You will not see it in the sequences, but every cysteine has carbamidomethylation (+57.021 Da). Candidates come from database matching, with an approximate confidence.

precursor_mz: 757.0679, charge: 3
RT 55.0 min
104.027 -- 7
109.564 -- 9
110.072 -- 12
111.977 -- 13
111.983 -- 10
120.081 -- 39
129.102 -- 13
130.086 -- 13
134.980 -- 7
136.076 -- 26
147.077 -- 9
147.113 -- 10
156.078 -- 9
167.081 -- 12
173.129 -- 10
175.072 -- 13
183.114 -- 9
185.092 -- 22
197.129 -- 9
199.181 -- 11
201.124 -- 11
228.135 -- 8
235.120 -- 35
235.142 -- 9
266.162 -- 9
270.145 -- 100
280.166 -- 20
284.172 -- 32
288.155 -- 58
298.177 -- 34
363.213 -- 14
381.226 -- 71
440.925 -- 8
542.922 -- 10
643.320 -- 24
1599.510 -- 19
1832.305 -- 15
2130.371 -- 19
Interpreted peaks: y1 147.113, y2 284.172, y3 381.226, b2 175.072, b3 288.155, y1-H2O 129.102, y1-NH3 130.086, y2-H2O 266.162, y3-H2O 363.213, b3-H2O 270.145, a2 147.077, PS-H2O internal 167.081, SI-CO internal 173.129, SI-H2O internal 183.114, PS internal 185.092, SI internal 201.124, LN internal 228.135, PH internal 235.120, IPS-H2O internal 280.166, IPS internal 298.177, H immonium 110.072, Y immonium 136.076
Proposed peptide: SSIIPSLLNAEASSANAVYPHK - uncertain, 60%

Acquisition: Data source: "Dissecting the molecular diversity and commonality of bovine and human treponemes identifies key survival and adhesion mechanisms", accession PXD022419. Recorded for this sample: organism: Treponema pedis; material: cell pellet. The enzyme used for digestion was trypsin. The measurements were made on Q Exactive.